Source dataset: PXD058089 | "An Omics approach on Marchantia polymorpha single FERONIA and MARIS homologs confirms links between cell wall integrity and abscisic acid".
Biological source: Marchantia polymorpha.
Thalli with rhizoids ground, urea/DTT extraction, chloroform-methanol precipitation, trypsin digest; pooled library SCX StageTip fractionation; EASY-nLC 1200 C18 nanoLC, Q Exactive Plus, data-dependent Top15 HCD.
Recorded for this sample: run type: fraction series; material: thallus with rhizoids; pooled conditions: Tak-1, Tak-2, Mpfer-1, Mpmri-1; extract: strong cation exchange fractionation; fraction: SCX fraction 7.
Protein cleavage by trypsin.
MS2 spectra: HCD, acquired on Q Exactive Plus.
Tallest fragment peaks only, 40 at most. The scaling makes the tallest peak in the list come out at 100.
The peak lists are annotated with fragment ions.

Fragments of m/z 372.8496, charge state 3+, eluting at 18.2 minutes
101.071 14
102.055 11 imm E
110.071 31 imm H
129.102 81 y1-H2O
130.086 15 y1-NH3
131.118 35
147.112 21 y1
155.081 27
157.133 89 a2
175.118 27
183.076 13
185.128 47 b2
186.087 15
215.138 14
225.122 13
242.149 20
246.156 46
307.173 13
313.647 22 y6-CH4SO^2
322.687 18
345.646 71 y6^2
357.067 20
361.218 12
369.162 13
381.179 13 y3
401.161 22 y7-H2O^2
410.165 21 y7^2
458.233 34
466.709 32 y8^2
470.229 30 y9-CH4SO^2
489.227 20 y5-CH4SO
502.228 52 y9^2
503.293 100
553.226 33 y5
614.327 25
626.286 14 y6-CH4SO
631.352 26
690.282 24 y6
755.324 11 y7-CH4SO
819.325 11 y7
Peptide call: LALEHGDM[Oxidation]SK
Confidence: very strong
Formula: C46H77N13O17S
Intensity explained: 58%
Bond coverage: 7 of 9
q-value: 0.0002
Precursor neutral mass: 1115.527 Da
Residues the ladder does not order: G6-D7, M8-S9